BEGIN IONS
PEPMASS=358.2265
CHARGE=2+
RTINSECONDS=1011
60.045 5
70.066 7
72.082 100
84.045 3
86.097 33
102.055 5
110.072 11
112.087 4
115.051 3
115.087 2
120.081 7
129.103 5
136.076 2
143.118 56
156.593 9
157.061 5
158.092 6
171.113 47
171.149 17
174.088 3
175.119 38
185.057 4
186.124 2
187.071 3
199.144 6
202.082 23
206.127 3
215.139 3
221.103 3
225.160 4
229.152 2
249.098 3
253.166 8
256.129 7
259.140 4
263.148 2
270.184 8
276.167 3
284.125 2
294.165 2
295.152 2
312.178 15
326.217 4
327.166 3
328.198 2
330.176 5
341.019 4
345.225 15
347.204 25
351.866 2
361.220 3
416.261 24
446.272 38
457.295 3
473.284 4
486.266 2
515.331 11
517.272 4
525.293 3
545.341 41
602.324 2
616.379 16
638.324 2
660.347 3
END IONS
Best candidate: VAVVATR
Chance of being right: 0.99
Lower-ranked matches: none close
Modified residues: none | Chemical formula: C31H58N10O9 | Calculated monoisotopic mass: 714.4388 Da | Mass error: -0.5 ppm | Matched intensity: 60% | Cleavages seen: 6 of 6 | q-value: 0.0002 | Neutral mass: 714.438 Da | Residues the ladder does not order: none
Assignments: 72.082 is imm. V, 112.087 is imm. R-NH3, 143.118 is a2, 158.092 is y1-NH3, 171.113 is b2, 171.149 is internal VV-CO, 175.119 is y1, 199.144 is internal VV, 259.140 is y2-NH3, 270.184 is b3, 276.167 is y2, 330.176 is y3-NH3, 347.204 is y3, 446.272 is y4, 545.341 is y5, 616.379 is y6

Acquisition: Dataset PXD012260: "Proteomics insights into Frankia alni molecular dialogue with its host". In terms of species, the sample is from Frankia alni ACN14a. Experimental condition: strain: ACN14a. Digestion enzyme: trypsin. MS instrument: Q Exactive.